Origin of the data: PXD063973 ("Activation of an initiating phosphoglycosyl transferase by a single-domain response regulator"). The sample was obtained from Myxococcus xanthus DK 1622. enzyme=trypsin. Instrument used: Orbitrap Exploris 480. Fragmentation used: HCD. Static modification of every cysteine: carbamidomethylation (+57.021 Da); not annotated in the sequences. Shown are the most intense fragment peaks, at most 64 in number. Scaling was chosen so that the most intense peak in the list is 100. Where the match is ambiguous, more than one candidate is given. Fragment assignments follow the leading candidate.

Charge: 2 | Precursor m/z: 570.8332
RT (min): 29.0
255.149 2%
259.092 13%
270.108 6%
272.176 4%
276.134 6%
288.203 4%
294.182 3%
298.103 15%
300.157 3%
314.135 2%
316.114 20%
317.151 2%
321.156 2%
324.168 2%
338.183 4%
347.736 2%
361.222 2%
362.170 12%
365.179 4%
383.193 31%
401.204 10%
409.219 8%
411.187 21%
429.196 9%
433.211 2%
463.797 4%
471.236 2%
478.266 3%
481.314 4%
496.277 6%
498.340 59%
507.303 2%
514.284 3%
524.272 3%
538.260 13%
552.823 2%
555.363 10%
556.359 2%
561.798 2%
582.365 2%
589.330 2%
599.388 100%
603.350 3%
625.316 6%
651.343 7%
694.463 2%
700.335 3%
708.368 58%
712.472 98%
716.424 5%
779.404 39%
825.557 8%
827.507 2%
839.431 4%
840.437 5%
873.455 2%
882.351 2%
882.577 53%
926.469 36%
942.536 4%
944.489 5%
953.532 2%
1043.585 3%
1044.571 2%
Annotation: y2 = 288.203, y4 = 498.340, y5 = 599.388, y6 = 712.472, y7 = 825.557, y8 = 882.577, b2 = 259.092, b3 = 316.114, b4 = 429.196, y4-NH3 = 481.314, y5-NH3 = 582.365, y6-H2O = 694.463, y6-H2O++ = 347.736, b3-H2O = 298.103, b4-H2O = 411.187, b5-H2O = 524.272, b6-H2O = 625.316, a4 = 401.204, int(EGL) = 300.157
Likeliest peptide: EEGLITPILR 99%
Calculated mass: 1139.6550 Da; Mass error: -2.8 ppm; Share of listed intensity explained: 57%; Bond coverage: 6 of 9; From protein: Acetyltransferase component of pyruvate dehydrogenase complex (pdhC, Q1D8Y6); Protein positions: 400-409; Taxon: Myxococcus xanthus; Measured neutral mass: 1139.652 Da; Termini: one end was not made by the enzyme